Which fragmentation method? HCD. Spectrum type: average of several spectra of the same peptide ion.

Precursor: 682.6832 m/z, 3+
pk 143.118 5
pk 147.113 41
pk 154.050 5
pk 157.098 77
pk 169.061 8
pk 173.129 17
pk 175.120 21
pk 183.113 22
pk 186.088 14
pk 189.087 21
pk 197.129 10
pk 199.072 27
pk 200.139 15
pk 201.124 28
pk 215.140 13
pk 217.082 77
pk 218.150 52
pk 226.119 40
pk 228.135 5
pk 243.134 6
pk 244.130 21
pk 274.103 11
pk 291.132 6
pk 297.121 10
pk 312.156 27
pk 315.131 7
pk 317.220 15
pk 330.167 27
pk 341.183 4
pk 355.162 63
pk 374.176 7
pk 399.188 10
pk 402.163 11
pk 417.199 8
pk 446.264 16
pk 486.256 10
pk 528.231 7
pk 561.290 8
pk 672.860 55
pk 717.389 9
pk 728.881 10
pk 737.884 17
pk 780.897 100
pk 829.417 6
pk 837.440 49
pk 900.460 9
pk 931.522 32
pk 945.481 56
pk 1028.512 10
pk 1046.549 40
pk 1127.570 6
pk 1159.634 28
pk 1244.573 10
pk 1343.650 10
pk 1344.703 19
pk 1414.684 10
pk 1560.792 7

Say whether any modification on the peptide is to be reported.
Yes, the peptide bears carbamylation on the N-terminus.

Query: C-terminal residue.
Lysine [K].

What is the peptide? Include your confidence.
(+43.01)-ISELSEGQIDTLRDEVAK (almost certain)

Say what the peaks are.
* 780.897 = y14++
* 217.082 = internal-SE
* 157.098 = b1
* 355.162 = b3-H2O
* 945.481 = y17++
* 672.860 = y12++
* 218.150 = y2
* 837.440 = y15++
* 147.113 = y1
* 226.119 = b2-H2O
* 1046.549 = y9
* 931.522 = y8
* 1159.634 = y10
* 201.124 = y2-NH3
* 312.156 = internal-SEL-H2O
* 330.167 = internal-SEL
* 199.072 = internal-SE-H2O
* 189.087 = internal-SE-CO
* 244.130 = b2
* 1344.703 = y12
* 446.264 = y4
* 317.220 = y3
* 200.139 = y2-H2O
* 186.088 = internal-GQ
* 215.140 = internal-TL
* 274.103 = internal-SEG
* 402.163 = internal-SEGQ
* 486.256 = b4
* 197.129 = internal-TL-H2O
* 297.121 = internal-EGQ-H2O
* 717.389 = y6
* 417.199 = internal-SELS
* 561.290 = y5
* 315.131 = internal-EGQ
* 1560.792 = y14
* 243.134 = internal-EL

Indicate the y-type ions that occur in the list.
y1, y2, y3, y4, y5, y6, y8, y9, y10, y12, y14, y15 and y17.